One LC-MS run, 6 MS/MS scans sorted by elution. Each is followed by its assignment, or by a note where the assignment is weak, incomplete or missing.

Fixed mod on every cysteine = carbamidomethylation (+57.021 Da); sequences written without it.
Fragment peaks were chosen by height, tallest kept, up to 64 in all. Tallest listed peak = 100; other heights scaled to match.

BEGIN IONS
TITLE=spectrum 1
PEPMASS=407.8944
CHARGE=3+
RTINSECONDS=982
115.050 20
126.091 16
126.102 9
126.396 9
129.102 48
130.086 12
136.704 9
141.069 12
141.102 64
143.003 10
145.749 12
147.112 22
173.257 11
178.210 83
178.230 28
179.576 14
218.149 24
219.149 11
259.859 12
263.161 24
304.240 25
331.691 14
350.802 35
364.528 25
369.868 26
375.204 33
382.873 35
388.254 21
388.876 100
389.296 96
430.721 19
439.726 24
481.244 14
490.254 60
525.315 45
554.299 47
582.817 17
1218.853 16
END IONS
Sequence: no reliable match

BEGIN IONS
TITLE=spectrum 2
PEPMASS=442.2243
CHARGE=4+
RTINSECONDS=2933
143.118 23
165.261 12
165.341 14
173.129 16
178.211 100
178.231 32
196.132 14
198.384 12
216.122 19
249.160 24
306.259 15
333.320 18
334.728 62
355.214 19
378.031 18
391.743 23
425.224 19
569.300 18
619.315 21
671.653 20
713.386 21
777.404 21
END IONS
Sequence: not identified

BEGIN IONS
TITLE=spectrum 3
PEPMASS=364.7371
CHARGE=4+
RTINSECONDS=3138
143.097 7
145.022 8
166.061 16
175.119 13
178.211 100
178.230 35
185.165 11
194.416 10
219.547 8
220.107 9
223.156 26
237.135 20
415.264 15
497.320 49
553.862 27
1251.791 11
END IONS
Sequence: IVHIHSVIILRR
Certainty: 90%
Peak identities:
y1+ 175.119
y8++ 497.320
y9++ 553.862
y10+++ 415.264
a2+ 185.165

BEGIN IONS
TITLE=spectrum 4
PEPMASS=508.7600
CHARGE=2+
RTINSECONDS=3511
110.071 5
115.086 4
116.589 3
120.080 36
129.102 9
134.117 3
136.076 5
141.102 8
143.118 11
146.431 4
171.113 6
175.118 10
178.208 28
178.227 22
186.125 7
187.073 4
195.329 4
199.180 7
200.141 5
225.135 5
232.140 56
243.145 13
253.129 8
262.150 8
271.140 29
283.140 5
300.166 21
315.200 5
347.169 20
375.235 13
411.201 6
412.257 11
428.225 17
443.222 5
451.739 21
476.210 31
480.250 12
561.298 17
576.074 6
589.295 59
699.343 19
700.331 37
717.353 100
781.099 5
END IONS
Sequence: unknown

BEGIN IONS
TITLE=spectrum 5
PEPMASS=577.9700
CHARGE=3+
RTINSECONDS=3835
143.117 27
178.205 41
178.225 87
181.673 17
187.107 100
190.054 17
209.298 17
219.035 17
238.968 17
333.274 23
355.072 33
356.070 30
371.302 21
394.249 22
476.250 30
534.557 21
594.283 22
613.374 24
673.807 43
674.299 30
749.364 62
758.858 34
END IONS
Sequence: unassigned

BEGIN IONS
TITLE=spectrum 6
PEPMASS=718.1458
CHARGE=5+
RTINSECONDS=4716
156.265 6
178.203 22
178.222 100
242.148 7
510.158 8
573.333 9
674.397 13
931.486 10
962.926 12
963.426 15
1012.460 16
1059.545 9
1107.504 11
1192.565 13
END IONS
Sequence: unassigned

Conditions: Organism of origin: Homo sapiens. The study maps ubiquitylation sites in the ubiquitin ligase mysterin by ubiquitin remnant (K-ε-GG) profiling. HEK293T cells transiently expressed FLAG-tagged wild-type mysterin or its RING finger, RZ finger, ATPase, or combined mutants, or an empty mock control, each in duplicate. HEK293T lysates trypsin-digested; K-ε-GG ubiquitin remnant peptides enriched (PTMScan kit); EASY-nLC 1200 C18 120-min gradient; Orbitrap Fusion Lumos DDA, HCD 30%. Proteins were proteolysed with trypsin. Instrument: Orbitrap Fusion Lumos; fragmentation: HCD.